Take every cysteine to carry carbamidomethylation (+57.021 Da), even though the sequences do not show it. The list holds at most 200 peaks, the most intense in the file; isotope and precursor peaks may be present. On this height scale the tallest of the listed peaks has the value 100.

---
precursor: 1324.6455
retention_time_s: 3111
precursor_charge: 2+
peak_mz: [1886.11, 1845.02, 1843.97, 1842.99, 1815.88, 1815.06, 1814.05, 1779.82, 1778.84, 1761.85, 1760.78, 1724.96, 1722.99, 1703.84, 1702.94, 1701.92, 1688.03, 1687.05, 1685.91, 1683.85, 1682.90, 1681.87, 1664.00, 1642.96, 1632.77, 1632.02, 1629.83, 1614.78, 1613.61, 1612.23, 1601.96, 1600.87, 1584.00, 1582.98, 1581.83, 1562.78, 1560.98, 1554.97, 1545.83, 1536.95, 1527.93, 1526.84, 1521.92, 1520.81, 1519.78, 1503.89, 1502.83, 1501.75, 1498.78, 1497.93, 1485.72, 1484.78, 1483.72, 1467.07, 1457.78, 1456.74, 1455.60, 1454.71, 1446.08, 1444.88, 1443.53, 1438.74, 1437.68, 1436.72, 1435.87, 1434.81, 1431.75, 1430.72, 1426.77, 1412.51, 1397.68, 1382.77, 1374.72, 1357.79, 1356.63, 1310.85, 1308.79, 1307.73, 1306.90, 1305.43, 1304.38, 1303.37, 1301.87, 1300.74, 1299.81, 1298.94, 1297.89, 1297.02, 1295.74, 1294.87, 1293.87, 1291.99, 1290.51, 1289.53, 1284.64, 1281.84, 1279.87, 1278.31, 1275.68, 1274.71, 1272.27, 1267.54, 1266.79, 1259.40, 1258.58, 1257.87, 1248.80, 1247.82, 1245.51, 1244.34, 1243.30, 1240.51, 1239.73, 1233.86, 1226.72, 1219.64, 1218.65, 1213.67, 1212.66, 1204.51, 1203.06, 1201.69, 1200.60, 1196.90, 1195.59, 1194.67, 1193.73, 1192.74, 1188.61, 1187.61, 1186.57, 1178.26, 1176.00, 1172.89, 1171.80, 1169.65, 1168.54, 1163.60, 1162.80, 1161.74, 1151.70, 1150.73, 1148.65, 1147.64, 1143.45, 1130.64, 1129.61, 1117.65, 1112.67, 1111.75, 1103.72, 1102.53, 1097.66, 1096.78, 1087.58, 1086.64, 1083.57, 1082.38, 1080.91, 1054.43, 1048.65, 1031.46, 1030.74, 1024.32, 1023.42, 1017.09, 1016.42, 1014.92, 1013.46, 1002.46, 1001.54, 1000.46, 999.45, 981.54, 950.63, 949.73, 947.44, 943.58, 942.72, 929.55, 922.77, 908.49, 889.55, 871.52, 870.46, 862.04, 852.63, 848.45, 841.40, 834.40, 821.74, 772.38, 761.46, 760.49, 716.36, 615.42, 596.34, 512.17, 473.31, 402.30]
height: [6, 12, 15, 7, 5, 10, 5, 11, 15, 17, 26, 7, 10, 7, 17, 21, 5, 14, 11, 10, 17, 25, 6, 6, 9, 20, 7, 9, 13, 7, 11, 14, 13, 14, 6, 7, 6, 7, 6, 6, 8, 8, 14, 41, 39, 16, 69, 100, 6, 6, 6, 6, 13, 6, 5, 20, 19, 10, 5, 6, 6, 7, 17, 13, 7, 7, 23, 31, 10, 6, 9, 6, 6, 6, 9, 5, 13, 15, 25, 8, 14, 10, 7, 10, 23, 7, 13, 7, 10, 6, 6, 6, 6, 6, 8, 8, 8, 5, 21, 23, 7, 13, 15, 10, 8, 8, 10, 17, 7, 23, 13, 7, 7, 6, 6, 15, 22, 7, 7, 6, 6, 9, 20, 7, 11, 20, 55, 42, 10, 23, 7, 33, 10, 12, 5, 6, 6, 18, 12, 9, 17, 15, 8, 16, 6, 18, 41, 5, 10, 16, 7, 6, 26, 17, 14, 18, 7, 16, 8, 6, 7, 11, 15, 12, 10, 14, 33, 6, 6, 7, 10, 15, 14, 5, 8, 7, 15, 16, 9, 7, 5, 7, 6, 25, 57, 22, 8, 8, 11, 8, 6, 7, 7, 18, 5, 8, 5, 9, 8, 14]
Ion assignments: y4 = 402.30 | y5 = 473.31 | y7 = 615.42 | y10 = 870.46 | y11 = 999.45 | y12 = 1086.64 | y13 = 1187.61 | y14 = 1274.71 | y16 = 1430.72 | y17 = 1501.75 | y18 = 1600.87 | y19 = 1701.92 | y20 = 1815.06 | b7 = 834.40 | b8 = 947.44 | b9 = 1048.65 | b10 = 1147.64 | b11 = 1218.65 | b13 = 1374.72 | b15 = 1562.78 | b17 = 1778.84 | y11-18 = 981.54 | y17-18 = 1483.72 | b10-18 = 1129.61 | b11-18 = 1200.60 | b13-18 = 1356.63 | b17-18 = 1760.78 | y10 M+1 = 871.52 | y12 M+1 = 1087.58 | b10-18 M+1 = 1130.64 | b10 M+1 = 1148.65 | y13 M+1 = 1188.61 | b11-18 M+1 = 1201.69 | b11 M+1 = 1219.64 | y14 M+1 = 1275.68 | b13-18 M+1 = 1357.79 | y16 M+1 = 1431.75 | y17 M+1 = 1502.83 | y18 M+1 = 1601.96 | y19 M+1 = 1702.94 | b17-18 M+1 = 1761.85 | b17 M+1 = 1779.82 | y20 M+1 = 1815.88
Top candidate: ELFAEEDITVAVGSTSEPSAAAAPASK
Estimated confidence: very likely
Competing matches: n/a
Modifications: none; Error: -3.8 ppm; Explained intensity: 32%; Cleavages seen: 13 of 26

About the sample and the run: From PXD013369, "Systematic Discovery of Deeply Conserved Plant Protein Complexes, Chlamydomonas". The sample derives from Chlamydomonas reinhardtii. Sample details: run type: fraction series; material: whole cells; fraction: 50. Digestion: trypsin. Which fragmentation method? CID. Fragment tolerance: 0.5 m/z.